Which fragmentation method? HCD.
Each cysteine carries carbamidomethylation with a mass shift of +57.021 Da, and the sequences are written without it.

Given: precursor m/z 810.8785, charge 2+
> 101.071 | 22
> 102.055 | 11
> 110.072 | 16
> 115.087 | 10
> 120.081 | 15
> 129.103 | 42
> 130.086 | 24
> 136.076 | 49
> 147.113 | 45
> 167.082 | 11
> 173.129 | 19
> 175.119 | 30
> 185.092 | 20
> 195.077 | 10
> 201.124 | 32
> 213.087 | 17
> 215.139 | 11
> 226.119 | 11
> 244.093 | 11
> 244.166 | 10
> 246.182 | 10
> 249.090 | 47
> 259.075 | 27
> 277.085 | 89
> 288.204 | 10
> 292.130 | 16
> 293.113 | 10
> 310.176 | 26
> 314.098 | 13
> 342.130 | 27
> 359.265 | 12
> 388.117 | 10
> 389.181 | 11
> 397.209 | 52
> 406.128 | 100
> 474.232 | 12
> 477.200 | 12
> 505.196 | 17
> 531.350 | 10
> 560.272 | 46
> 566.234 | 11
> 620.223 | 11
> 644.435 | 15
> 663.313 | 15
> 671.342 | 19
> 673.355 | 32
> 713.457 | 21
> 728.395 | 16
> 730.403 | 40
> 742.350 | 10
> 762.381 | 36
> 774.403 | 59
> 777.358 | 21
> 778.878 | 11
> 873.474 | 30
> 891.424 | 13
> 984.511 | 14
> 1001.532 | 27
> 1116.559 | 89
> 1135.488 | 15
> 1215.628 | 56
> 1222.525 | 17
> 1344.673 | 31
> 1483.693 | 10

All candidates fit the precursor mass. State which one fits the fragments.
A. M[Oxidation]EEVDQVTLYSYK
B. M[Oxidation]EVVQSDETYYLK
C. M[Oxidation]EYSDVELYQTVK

The answer is A.

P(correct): 99%
Ion assignments:
- imm. Q, 101.071
- imm. E, 102.055
- y1-H2O, 129.103
- y1-NH3, 130.086
- imm. Y, 136.076
- y1, 147.113
- internal VT-CO, 173.129
- internal VT, 201.124
- b2-CH4SO, 213.087
- internal TL, 215.139
- internal DQ, 244.093
- a2, 249.090
- b2-H2O, 259.075
- b2, 277.085
- y2, 310.176
- b3-CH4SO, 342.130
- b3-H2O, 388.117
- y3, 397.209
- b3, 406.128
- a4, 477.200
- b4, 505.196
- y4, 560.272
- b5, 620.223
- y5, 673.355
- y6, 774.403
- p-CH4SO²⁺, 778.878
- y7, 873.474
- y8-NH3, 984.511
- y8, 1001.532
- y9, 1116.559
- y10, 1215.628
- y11, 1344.673